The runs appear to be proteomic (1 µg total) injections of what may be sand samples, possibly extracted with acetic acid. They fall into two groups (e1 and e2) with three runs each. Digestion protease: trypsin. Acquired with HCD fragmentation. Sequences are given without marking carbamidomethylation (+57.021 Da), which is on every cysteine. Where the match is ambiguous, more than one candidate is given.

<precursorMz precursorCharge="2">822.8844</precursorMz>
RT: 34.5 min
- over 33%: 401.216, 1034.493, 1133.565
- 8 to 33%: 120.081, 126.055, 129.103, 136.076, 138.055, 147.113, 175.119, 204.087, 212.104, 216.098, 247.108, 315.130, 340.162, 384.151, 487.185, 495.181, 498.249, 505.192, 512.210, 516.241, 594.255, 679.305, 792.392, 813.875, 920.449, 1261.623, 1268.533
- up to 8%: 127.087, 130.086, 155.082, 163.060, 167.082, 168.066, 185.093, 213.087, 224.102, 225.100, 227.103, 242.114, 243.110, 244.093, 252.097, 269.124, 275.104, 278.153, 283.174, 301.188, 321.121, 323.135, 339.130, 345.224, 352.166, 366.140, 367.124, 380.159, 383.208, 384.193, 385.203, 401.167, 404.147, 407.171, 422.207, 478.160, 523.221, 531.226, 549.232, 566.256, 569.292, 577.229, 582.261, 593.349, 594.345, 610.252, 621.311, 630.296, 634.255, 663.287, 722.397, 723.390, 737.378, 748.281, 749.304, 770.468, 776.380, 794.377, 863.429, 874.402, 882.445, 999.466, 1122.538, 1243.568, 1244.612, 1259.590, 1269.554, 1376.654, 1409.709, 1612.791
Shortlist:
1) DGPNQVNGALYDPER (secure)
Mods: none; Explained intensity: 55%; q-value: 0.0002; Precursor neutral mass: 1643.754 Da; Residues whose order the peaks leave open: D1-N4, P13-E14
Fragment assignments:
m/z 175.119: y1 +R
m/z 401.216: y3 +PE
m/z 516.241: y4 +D
m/z 679.305: y5 +Y
m/z 792.392: y6 +L
m/z 863.429: y7 +A
m/z 920.449: y8 +G
m/z 1034.493: y9 +N
m/z 1133.565: y10 +V
m/z 1261.623: y11 +Q
m/z 384.151: b4
m/z 512.210: b5 +Q
m/z 383.208: y3-18
m/z 384.193: y3-17
m/z 252.097: b3-18
m/z 366.140: b4-18
m/z 367.124: b4-17
m/z 495.181: b5-17
m/z 594.255: b6-17
m/z 242.114: a3
m/z 813.875: p-18^2+
m/z 127.087: internal-GP-28
m/z 155.082: internal-GP
m/z 185.093: internal-DP-28
m/z 212.104: internal-PN
m/z 213.087: internal-DP
m/z 227.103: internal-PE
m/z 243.110: internal-NQ
m/z 269.124: internal-GPN
m/z 340.162: internal-PNQ
m/z 505.192: internal-YDPE
m/z 136.076: imm. Y